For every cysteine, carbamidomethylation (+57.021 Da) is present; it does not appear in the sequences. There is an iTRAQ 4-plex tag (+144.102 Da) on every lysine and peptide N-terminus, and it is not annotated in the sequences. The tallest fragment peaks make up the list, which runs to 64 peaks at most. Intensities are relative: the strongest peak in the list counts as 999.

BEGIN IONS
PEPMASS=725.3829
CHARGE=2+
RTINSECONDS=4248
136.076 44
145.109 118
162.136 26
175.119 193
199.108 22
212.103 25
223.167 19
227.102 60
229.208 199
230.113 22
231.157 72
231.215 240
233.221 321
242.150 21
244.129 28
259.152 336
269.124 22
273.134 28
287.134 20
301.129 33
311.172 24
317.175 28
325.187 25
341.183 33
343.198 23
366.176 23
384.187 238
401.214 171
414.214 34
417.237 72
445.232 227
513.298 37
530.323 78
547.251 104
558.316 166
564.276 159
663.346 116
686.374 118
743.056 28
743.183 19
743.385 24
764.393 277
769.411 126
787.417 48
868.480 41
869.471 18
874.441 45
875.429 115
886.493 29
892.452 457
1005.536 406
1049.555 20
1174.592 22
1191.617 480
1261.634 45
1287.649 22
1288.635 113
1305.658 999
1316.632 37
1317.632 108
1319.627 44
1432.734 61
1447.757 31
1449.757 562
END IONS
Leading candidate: NWLQTVYPER
Confidence in the match: confident
Formula: C64[13C]3H100N17[15N]O18; Mass error: -1.5 ppm; Explained intensity: 66%; Bonds covered: 8 of 9; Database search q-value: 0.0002; Neutral mass: 1448.751 Da
Peaks accounted for: parent (1449.757); y9 (1191.617); y7 (892.452); y8 (1005.536); b1 (259.152); y6 (764.393); y3-NH3 (384.187); b2 (445.232); y1 (175.119); y3 (401.214); b3 (558.316); y4 (564.276); b5-H2O (769.411); b4 (686.374); tag ion (145.109); y5 (663.346); y7-NH3 (875.429); y4-NH3 (547.251); a3 (530.323); a2 (417.237); a1 (231.157); int(PE) (227.102); b5 (787.417); y7-H2O (874.441); immonium Y (136.076); b6-H2O (868.480); b6 (886.493); int(LQT-H2O) (325.187); int(QT-H2O) (212.103); int(LQT) (343.198); int(PE-CO) (199.108); y9-NH3 (1174.592); int(QT) (230.113); int(LQ) (242.150); y2-NH3 (287.134); b7 (1049.555); b6-NH3 (869.471)

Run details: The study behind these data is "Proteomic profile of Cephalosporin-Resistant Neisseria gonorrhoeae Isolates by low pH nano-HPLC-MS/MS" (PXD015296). The origin of the sample is Neisseria gonorrhoeae. Sample details: material: cells; medium: GC agar; time: 20 h growth; extract: whole-cell lysate, tryptic peptides; itraq channels: reference strain ATCC 49226 (114) and three cephalosporin-resistant clinical isolates (115, 116, 117). Digestion of the proteins employed trypsin. Note that the instrument was Q Exactive.